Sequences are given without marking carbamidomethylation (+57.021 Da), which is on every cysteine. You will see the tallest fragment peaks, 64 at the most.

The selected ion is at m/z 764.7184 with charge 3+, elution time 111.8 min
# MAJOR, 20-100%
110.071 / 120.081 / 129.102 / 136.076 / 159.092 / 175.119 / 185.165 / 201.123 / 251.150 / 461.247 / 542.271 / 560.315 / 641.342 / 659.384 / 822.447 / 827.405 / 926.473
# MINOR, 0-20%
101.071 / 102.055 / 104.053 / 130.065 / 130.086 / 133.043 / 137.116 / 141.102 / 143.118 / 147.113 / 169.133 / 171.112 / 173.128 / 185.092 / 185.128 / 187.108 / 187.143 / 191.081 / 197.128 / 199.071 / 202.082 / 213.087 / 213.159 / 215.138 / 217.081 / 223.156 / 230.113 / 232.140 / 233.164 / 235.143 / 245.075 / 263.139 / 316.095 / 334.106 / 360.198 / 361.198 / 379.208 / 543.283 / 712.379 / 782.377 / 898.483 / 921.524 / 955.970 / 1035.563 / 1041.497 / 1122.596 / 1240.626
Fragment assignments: y1+ +R 175.119, y2+ +G 232.140, y3+ +Q 360.198, y4+ +T 461.247, y5+ +V 560.315, y6+ +V 659.384, y7+ +Y 822.447, y8+ +V 921.524, y9+ +N 1035.563, y10+ +S 1122.596, b2+ +HL 251.150, b3+ +Q 379.208, b4+ +Y 542.271, b5+ +V 641.342, b6+ +A 712.379, b7+ +D 827.405, b8+ +V 926.473, b9+ +N[+0.9840] 1041.497, y5-NH3+ 543.283, b3-H2O+ 361.198, a2+ 223.156, a8+ 898.483, int. VA-CO 143.118, int. VA 171.112, int. VT-CO 173.128, int. ES-H2O 199.071, int. VT 201.123, int. SN 202.082, int. ES 217.081, int. TQ 230.113, int. YV-CO 235.143, int. N[+0.9840]E 245.075, int. YV 263.139, imm. Q 101.071, imm. E 102.055, imm. H 110.071, imm. Y 136.076
Peptide matches:
1. HLQYVADVN[+0.9840]ESNVYVVTQGR (95%)
Modified residues: deamidation on N9 | Chemical formula: C100H154N28O34 | Share of listed intensity explained: 70% | Precursor neutral mass: 2291.133 Da

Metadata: Species sampled: Homo sapiens. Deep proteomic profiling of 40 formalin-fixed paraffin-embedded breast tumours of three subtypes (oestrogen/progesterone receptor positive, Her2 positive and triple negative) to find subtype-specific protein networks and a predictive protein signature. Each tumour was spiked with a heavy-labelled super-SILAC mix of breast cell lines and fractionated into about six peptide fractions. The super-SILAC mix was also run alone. The sample: material: breast tumour tissue (FFPE) spiked with super-SILAC mix. Enzyme used for proteolysis: trypsin. Note that fragmentation was by HCD.